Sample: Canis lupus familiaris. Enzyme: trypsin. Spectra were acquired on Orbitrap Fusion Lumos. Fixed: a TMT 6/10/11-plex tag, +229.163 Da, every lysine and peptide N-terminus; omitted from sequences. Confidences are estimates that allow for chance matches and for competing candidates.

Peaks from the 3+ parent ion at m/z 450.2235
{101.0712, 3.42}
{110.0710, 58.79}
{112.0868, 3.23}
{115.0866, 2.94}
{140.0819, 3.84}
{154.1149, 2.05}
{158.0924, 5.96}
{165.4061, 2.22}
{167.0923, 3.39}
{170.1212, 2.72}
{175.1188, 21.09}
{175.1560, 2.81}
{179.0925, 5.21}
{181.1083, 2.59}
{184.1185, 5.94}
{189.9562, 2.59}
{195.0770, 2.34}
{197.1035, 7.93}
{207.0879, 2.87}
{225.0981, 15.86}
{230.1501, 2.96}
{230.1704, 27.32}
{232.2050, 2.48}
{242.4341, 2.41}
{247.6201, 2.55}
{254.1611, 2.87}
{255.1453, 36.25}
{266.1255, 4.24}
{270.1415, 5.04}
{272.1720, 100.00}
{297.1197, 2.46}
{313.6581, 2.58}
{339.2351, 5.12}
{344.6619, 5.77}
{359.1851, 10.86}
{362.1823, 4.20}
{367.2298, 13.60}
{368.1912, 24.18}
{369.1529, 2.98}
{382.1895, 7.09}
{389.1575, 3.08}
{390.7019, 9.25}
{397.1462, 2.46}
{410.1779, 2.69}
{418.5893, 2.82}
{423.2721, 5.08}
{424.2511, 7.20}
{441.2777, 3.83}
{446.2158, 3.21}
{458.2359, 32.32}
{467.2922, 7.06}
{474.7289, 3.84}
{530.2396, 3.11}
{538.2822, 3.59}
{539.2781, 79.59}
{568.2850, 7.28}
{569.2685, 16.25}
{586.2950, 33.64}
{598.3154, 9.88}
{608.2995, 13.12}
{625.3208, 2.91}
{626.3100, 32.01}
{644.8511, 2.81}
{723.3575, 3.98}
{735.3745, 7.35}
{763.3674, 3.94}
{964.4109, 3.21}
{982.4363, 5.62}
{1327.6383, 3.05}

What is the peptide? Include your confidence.
HGN[+0.9840]SHQGEPR
Certainty: confident

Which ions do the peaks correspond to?
Q immonium (101.0712), H immonium (110.0710), R-NH3 immonium (112.0868), y1-NH3+ (158.0924), y1+ (175.1188), b1++ (184.1185), int(SH-CO) (197.1035), int(SH-H2O) (207.0879), int(SH) (225.0981), intact tag (230.1704), y2-H2O+ (254.1611), y2-NH3+ (255.1453), int(HQ) (266.1255), b3++ (270.1415), y2+ (272.1720), b4++ (313.6581), a1+ (339.2351), y6++ (362.1823), b1+ (367.2298), b5++ (382.1895), int(GN[+0.9840]SH) (397.1462), int(SHQG) (410.1779), b2+ (424.2511), b6++ (446.2158), y4+ (458.2359), b7++ (474.7289), b8-H2O++ (530.2396), b3+ (539.2781), y5-H2O+ (568.2850), y5-NH3+ (569.2685), y5+ (586.2950), a4+ (598.3154), b4-H2O+ (608.2995), b4+ (626.3100), y6+ (723.3575), a5+ (735.3745), b5+ (763.3674), y9+ (982.4363)

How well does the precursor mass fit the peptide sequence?
m/z calculated: 450.2234. Resulting error: +0.3 ppm.

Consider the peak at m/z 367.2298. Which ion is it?
It is b1+ at m/z 367.2298: the first residue (H), charge 1+.

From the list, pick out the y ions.
y1, y2, y4, y5, y6 and y9.

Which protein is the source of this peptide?
Keratin, type I cytoskeletal 10 (KRT10, P13645, Homo sapiens), residues 185 to 194.